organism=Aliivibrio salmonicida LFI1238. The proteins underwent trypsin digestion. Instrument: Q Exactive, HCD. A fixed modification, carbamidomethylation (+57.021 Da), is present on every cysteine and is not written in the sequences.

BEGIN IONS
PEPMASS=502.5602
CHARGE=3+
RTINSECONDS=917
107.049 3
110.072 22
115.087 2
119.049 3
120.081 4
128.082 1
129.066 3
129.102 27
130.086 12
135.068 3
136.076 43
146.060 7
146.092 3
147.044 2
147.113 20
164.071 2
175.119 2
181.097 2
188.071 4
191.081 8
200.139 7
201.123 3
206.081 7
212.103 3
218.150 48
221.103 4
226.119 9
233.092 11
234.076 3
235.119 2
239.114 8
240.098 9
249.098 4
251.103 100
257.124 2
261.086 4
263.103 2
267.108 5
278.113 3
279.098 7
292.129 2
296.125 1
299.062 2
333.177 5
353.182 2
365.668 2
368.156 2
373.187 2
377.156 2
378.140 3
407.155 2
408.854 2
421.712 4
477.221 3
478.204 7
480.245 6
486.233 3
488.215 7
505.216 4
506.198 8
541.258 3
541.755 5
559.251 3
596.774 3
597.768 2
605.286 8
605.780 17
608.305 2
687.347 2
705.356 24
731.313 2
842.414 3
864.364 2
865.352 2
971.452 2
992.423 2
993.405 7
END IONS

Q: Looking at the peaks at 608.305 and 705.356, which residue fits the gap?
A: The gap equals 97.051 and corresponds to proline (P), which has a residue mass of 97.053.

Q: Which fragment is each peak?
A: y1 +K (147.113), y2 +A (218.150), y3 +D (333.177), y4 +F (480.245), y5 +Q (608.305), y6 +P (705.356), y6²⁺ (353.182), y7 +H (842.414), y7²⁺ (421.712), y8 +E (971.452), y8²⁺ (486.233), b2 +DY (279.098), b3 +Q (407.155), y1-H2O (129.102), y1-NH3 (130.086), y2-H2O (200.139), y2-NH3 (201.123), y6-H2O (687.347), y9-H2O²⁺ (541.258), y10-H2O²⁺ (605.286), y10-NH3²⁺ (605.780), b2-H2O (261.086), a2 (251.103), internal PQ (226.119), internal HP (235.119), internal EH-CO (239.114), internal EH-H2O (249.098), internal QQ (257.124), internal FD (263.103), internal EH (267.108), internal YQ (292.129), internal PQF (373.187), internal PQFD (488.215), internal PQFDA (559.251), immonium H (110.072), immonium F (120.081), immonium Y (136.076)

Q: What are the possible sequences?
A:
1. DYQQEHPQFDAK, very high, 99%

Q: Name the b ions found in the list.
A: b2 and b3.

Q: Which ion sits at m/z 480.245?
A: The m/z 480.245 peak is y4, meaning the last 4 residues (FDAK), charge 1+.